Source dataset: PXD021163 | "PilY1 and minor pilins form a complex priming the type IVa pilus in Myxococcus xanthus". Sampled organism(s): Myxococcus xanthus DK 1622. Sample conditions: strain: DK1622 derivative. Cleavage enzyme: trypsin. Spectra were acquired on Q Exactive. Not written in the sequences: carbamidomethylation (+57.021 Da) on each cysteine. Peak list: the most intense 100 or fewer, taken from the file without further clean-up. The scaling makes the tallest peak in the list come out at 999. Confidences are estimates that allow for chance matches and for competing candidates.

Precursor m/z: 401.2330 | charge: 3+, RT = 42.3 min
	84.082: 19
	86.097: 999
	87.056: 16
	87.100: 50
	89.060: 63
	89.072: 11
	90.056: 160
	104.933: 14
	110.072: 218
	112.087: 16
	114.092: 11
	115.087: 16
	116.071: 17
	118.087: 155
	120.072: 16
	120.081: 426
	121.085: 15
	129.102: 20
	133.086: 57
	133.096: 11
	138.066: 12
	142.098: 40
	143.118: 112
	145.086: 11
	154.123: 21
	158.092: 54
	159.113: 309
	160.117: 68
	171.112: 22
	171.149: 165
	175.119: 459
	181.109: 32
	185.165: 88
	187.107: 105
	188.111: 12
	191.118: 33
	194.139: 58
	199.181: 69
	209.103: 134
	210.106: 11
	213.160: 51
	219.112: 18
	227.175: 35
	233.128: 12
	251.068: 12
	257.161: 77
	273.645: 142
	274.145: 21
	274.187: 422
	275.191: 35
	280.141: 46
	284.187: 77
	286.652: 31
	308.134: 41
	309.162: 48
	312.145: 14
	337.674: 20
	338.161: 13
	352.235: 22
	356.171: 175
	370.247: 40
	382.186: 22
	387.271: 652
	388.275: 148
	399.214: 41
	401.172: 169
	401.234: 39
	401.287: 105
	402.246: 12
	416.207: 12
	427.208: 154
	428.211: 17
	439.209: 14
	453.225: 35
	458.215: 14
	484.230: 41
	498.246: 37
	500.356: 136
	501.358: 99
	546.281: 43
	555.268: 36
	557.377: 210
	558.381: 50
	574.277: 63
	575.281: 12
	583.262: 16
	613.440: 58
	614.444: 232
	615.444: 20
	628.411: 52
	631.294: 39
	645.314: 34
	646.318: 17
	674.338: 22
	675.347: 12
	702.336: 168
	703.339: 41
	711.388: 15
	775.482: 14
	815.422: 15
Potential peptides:
1) FAHAFAGLLVR	firm
Mods: none
Elemental formula: C58H88N16O12
Calculated monoisotopic mass: 1200.6768 Da
Error: +0.3 ppm
Explained intensity: 67%
Bond coverage: 9 of 10
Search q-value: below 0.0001
From protein: Membrane protein (MXAN_6520, Q1CY80)
Taxon: Myxococcus xanthus
Measured neutral mass: 1200.677 Da
Order not shown by the fragments: F1-A2
Peak labels:
m/z 86.097: imm L/I
m/z 87.100: imm L/I+i
m/z 110.072: imm H
m/z 112.087: imm R-17
m/z 120.081: imm F
m/z 121.085: imm F+i
m/z 143.118: internal GL-28
m/z 158.092: y1-17
m/z 171.112: internal GL
m/z 175.119: y1
m/z 181.109: internal AH-28
m/z 185.165: internal LV-28
m/z 191.118: a2
m/z 194.139: y3^2
m/z 199.181: internal LL-28
m/z 209.103: internal AH
m/z 210.106: internal AH+i
m/z 213.160: internal LV
m/z 219.112: b2
m/z 227.175: internal LL
m/z 257.161: y2-17
m/z 274.187: y2
m/z 275.191: y2+i
m/z 280.141: internal AHA
m/z 338.161: b3-18
m/z 356.171: b3
m/z 370.247: y3-17
m/z 387.271: y3
m/z 388.275: y3+i
m/z 399.214: a4
m/z 401.234: precursor^3
m/z 427.208: b4
m/z 428.211: b4+i
m/z 500.356: y4
m/z 546.281: a5
m/z 557.377: y5
m/z 558.381: y5+i
m/z 574.277: b5
m/z 575.281: b5+i
m/z 628.411: y6
m/z 645.314: b6
m/z 646.318: b6+i
m/z 674.338: a7
m/z 675.347: a7+i
m/z 702.336: b7
m/z 703.339: b7+i
m/z 775.482: y7
m/z 815.422: b8